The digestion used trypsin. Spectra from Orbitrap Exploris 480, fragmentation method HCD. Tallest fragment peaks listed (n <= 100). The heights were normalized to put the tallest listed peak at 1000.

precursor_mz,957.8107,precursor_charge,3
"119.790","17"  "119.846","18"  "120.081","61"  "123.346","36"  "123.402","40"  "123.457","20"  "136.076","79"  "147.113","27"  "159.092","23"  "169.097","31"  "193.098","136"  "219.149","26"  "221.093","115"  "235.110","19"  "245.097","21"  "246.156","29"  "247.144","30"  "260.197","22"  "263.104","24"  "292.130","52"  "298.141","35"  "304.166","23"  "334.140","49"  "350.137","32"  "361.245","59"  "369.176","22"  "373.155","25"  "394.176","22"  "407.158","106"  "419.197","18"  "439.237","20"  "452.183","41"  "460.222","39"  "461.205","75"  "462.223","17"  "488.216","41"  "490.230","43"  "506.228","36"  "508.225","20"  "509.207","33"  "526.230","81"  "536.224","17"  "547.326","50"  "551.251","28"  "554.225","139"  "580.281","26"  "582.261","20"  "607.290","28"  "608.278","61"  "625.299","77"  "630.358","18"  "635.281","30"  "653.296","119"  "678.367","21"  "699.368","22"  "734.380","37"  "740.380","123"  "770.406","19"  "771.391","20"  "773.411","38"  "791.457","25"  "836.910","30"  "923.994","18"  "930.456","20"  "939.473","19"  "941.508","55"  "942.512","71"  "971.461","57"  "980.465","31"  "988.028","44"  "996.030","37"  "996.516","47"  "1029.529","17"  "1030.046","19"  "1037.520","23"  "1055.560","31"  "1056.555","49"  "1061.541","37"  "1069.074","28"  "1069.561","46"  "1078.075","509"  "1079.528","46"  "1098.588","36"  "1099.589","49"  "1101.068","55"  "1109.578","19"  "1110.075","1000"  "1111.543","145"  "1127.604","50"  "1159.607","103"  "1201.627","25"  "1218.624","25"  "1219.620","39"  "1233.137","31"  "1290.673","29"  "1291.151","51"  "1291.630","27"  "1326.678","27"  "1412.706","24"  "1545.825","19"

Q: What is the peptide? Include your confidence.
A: GYADFVPM(+15.99)GASTIPLRGSEDIMWTIK
Reliability: confident, 99%

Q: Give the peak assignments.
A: 120.081 = F immonium; 136.076 = Y immonium; 147.113 = y(1); 159.092 = W immonium; 193.098 = a(2); 219.149 = FV-CO internal; 221.093 = b(2); 235.110 = YA internal; 245.097 = PM(+15.99) internal; 247.144 = FV internal; 260.197 = y(2); 263.104 = DF internal; 292.130 = b(3); 334.140 = ADF internal; 350.137 = YAD internal; 361.245 = y(3); 373.155 = PM(+15.99)GA internal; 407.158 = b(4); 526.230 = a(5); 547.326 = y(4); 554.225 = b(5); 625.299 = a(6); 635.281 = b(6)-H2O; 653.296 = b(6); 678.367 = y(5); 773.411 = y(13)²⁺; 791.457 = y(6); 923.994 = y(16)²⁺; 988.028 = y(18)²⁺; 1061.541 = y(19)²⁺; 1078.075 = y(20)-CH4SO²⁺; 1101.068 = y(20)-H2O²⁺; 1110.075 = y(20)²⁺; 1127.604 = y(21)-CH4SO²⁺; 1159.607 = y(21)²⁺; 1233.137 = y(22)²⁺; 1545.825 = y(13)

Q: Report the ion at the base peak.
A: The peak at m/z 1110.075 is assigned to y(20)²⁺, which represents the last 20 residues (PMGASTIPLRGSEDIMWTIK), charge 2+.

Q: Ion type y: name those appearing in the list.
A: y1, y2, y3, y4, y5, y6, y13, y16, y18, y19, y20, y21 and y22.